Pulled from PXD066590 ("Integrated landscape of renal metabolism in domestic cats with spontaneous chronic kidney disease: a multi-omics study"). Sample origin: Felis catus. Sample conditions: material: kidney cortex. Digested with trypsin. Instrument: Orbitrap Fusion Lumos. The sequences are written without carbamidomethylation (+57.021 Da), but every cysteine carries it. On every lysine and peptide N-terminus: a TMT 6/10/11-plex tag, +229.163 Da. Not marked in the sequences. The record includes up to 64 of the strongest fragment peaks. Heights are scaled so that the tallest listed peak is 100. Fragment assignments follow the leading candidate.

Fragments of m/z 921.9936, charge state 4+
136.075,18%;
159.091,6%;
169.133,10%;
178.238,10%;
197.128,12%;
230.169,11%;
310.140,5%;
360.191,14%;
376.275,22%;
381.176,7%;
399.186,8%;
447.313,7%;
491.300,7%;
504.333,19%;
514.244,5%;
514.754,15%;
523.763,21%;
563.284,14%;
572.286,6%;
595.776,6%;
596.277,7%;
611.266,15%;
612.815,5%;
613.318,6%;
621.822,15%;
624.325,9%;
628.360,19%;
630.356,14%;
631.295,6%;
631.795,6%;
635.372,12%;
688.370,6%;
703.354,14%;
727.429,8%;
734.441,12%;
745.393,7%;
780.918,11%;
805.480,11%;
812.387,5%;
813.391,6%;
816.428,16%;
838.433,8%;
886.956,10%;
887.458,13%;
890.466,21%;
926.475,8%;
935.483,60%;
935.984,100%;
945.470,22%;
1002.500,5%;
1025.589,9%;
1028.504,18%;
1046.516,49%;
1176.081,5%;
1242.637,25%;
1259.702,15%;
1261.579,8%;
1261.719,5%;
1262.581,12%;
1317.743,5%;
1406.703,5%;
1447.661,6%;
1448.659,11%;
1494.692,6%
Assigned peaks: y15^2+ M+1 935.984; y15^2+ 935.483; b8 1046.516; b10 1242.637; b7 945.470; y1 376.275; y3 628.360; b8-H2O 1028.504; imm Y 136.075; b6 816.428; internal-PPDATE 611.266; y9 1259.702; y9^2+ 630.356; internal-PVY 360.191; y14^2+ M+1 887.458; internal-PV 197.128; whole tag 230.169; y12^2+ 780.918; internal-PV-CO 169.133; y14^2+ 886.956; y7 1025.589; y4 727.429; y13^2+ 838.433; internal-AETP 399.186; y15-H2O^2+ 926.475; b5 745.393; internal-PPDA 381.176; y2 491.300; b4 688.370; internal-PPD 310.140
Interpretation: TVEEGAETPVYLALLPPDATEPHGQLVHDK
ID confidence: secure, 99%
Modified residues: only the fixed ones
Formula: C160[13C]8H264N38[15N]2O52
Precursor error: +0.0 ppm
Cleavages seen: 16 of 29
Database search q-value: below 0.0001
From protein: Carbonyl reductase (NADPH) (CBR3, A0ABI8AHP1)
Residues: 243-272
Organism: Felis catus
Neutral mass: 3683.945 Da
Another precursor seems to contribute: HLCGDTNYAWPTAEIAVMGAK [z=3] - y2 447.313; y3 504.333; y4 635.372; y5 734.441; y6 805.480; b5 812.387; b9 1261.579; b10 1447.661